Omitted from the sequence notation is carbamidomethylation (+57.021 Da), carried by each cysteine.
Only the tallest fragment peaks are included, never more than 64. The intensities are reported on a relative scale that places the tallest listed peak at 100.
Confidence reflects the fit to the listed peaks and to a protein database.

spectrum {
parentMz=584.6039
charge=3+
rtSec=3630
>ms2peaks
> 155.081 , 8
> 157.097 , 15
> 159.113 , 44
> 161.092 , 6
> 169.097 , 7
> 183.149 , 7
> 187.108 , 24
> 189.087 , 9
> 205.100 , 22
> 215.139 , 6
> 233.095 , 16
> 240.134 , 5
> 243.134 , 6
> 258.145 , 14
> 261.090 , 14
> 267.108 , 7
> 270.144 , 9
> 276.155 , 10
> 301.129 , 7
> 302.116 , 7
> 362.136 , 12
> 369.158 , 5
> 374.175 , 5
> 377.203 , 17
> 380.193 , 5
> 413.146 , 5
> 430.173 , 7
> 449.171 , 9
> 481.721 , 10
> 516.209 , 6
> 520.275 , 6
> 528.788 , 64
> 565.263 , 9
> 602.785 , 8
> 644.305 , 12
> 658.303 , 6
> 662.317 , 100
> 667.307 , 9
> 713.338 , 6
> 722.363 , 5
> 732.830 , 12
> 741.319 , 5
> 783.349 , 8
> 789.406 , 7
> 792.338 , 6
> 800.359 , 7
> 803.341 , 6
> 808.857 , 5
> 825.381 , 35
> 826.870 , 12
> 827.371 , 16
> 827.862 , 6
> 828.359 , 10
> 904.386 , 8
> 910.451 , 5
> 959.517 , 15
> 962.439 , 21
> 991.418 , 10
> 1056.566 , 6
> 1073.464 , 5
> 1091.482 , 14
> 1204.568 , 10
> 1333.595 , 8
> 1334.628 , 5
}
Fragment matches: int. PG = 155.081; a2 = 159.113; int. ST-CO = 161.092; b2-H2O = 169.097; b2 = 187.108; int. ST = 189.087; int. TM-CO = 205.100; int. EL-CO = 215.139; int. TM = 233.095; int. EL = 243.134; y2-H2O = 258.145; int. ME = 261.090; int. EH = 267.108; b3-H2O = 270.144; y2 = 276.155; int. HY = 301.129; int. TME = 362.136; int. MEL = 374.175; y3 = 377.203; int. LEH = 380.193; int. EHY = 430.173; int. STME = 449.171; y8++ = 481.721; int. PGMTE = 516.209; y5 = 565.263; y10++ = 602.785; y6-H2O = 644.305; y11-H2O++ = 658.303; y6 = 662.317; y11++ = 667.307; y12++ = 732.830; y13++ = 783.349; b14++ = 803.341; y7 = 825.381; y14++ = 826.870; y14++ 13C = 827.371; y8 = 962.439; y9-H2O = 1073.464; y9 = 1091.482; y10 = 1204.568; y11 = 1333.595
Candidate: VSTMELEHYPGMTEK 99%
Mods: none
Formula: C75H118N18O26S2
Precursor error: -0.4 ppm
Matched intensity: 72%
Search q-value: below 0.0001
Taxon: Cupriavidus metallidurans
Observed mass: 1750.790 Da
Order not fixed by the main ion series: G11-M12

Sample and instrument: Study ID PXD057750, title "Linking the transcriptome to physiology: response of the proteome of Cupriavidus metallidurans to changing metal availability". organism=Cupriavidus metallidurans CH34. Conditions of this sample: medium: Tris-buffered mineral salt medium with sodium gluconate. The proteins had been digested by trypsin. MS instrument: Orbitrap Exploris 480 | fragmentation: HCD.